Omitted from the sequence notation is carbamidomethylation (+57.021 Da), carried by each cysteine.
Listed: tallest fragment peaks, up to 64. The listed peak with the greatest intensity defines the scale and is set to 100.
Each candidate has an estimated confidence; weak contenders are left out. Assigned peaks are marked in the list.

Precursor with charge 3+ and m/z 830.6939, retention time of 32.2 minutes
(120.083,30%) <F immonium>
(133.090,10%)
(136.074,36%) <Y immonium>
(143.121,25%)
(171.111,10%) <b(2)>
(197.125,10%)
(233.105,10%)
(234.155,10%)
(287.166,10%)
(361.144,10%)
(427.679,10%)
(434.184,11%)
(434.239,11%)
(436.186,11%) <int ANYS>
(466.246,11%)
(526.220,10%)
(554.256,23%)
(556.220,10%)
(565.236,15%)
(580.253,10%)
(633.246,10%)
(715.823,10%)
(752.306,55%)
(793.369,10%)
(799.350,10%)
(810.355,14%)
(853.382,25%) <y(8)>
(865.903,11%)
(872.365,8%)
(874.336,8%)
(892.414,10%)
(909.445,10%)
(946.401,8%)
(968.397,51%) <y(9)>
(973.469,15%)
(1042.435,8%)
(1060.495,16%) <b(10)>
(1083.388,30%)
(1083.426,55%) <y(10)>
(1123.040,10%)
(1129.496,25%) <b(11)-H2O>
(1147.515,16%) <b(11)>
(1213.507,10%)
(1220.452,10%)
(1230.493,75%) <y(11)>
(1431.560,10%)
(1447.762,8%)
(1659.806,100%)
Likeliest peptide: AVAGYYANYSSLFDDTGDNFGDK (0.90)
Formula: C111H152N26O40; Precursor mass error: -2.4 ppm; Share of listed intensity explained: 38%; Backbone bonds with an ion: 7 of 22; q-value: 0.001; Protein's organism: Opisthorchis viverrini; Stretches of unproven order: A1-V2, A3-S10, T16-K23

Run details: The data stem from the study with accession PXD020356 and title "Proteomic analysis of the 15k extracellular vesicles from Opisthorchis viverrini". Organism: Opisthorchis viverrini. Recorded for this sample: material: extracellular vesicles pelleting at 15,000 g (microvesicles); extract: EV cargo (luminal) proteins. Enzyme: trypsin. Source instrument: TripleTOF 6600.